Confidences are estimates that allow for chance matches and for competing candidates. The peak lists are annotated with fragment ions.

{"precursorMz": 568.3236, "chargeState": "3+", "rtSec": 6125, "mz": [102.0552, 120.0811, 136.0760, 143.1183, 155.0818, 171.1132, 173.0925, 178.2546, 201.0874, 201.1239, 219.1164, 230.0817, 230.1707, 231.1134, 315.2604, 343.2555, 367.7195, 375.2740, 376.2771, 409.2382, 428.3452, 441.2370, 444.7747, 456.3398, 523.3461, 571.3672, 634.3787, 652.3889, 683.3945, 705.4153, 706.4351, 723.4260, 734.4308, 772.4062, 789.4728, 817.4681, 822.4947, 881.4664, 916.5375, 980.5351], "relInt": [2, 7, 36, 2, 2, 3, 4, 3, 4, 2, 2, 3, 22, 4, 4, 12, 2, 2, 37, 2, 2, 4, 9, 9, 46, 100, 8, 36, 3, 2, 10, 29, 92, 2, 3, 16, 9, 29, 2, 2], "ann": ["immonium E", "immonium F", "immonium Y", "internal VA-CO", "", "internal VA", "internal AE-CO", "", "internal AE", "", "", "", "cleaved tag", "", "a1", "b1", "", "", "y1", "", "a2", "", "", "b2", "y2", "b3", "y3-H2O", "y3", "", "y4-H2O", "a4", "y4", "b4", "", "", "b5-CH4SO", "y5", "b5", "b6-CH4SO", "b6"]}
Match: [TMT6plex]-LIDYM[Oxidation]VAEFK[TMT6plex]
Posterior probability: 0.99
Other candidates: -
Monoisotopic mass: 1701.9417 Da
Error: +4.2 ppm
Backbone bonds with an ion: 9 of 9
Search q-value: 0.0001
Precursor neutral mass: 1701.949 Da
Residues the ladder does not order: none

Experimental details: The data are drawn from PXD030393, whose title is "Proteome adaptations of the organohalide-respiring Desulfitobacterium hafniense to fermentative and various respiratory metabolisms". The sample originates from Desulfitobacterium hafniense DCB-2. Sample details: strain: DCB-2; material: cells; extract: OFF-Gel peptide fraction; fraction: 01. Protease: trypsin. Recorded with HCD fragmentation (instrument: Orbitrap Fusion Lumos).